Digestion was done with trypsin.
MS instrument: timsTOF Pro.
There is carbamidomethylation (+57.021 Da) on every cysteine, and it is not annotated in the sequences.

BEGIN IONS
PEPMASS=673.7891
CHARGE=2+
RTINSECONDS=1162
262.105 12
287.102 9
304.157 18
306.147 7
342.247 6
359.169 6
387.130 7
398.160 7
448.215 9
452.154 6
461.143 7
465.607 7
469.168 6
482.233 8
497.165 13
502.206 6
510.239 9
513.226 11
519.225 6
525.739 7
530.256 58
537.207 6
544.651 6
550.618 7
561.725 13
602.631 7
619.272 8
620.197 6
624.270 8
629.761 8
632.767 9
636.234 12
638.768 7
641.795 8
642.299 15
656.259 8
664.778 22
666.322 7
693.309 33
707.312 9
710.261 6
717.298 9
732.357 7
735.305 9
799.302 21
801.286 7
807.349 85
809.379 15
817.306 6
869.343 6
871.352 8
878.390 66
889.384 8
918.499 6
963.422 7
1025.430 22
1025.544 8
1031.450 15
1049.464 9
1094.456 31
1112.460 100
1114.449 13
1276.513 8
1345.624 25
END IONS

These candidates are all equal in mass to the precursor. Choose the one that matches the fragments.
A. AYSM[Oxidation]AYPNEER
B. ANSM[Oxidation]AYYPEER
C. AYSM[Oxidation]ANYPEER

The answer is C.

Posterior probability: 99%
Peak labels: y2 304.157, b4 469.168, y8++ 513.226, y4 530.256, y10-NH3++ 629.761, b6-H2O 636.234, prec-H2O++ 664.778, y5 693.309, b7-H2O 799.302, y6 807.349, b7 817.306, y7 878.390, y8 1025.430, y9-H2O 1094.456, y9 1112.460